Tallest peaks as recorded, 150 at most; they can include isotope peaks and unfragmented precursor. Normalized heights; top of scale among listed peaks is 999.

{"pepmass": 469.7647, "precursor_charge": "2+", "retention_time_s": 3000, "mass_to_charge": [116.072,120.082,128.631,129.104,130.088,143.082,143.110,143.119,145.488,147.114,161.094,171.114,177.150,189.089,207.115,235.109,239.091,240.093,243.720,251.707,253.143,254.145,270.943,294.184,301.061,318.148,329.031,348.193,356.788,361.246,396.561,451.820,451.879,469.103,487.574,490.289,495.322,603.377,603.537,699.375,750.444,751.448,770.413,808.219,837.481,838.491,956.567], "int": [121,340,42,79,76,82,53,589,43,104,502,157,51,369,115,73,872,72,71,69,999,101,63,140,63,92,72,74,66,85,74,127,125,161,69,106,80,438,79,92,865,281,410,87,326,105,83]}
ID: TSFLETLK 0.99
Chemical formula: C43H71N9O14; Share of listed intensity explained: 42%; Observed mass: 937.515 Da; Residues whose order the peaks leave open: T6-L7
Ions assigned:
mz,ion
750.444,y6
161.094,a2
603.377,y5
189.089,b2
120.082,F immonium
837.481,y7
751.448,y6 isotope
490.289,y4
838.491,y7 isotope
147.114,y1
318.148,b3-H2O
361.246,y3
129.104,y1-H2O
130.088,y1-NH3
348.193,int. SFL

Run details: This one is from Homo sapiens. Dissociation method: HCD.